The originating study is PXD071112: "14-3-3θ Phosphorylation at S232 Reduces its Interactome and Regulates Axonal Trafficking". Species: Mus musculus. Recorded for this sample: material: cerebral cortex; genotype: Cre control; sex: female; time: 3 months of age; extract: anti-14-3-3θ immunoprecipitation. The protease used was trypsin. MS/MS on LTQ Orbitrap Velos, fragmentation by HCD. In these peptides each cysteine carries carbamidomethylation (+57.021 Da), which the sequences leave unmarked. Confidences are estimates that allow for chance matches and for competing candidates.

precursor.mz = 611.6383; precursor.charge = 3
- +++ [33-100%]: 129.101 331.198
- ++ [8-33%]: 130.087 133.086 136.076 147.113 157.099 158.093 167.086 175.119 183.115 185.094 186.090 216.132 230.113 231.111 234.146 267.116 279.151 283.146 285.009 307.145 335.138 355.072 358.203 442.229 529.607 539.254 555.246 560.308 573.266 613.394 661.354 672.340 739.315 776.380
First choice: KADGNSVTQGVDTTQPSK
Reliability: strong, 90%
Alternative assignments: none
Theoretical neutral mass: 1831.8912 Da
Error: +1.0 ppm
Cleavages seen: 8 of 17
Observed mass: 1831.893 Da
Assigned peaks:
129.101	y1-H2O
130.087	y1-NH3
147.113	y1
157.099	y3-H2O++
158.093	internal QG-CO
183.115	b2-NH3
185.094	internal PS
186.090	internal QG
216.132	y2-H2O
230.113	internal TQ
234.146	y2
331.198	y3
442.229	y4-NH3
560.308	y5
573.266	b6
661.354	y6
672.340	b7
776.380	y7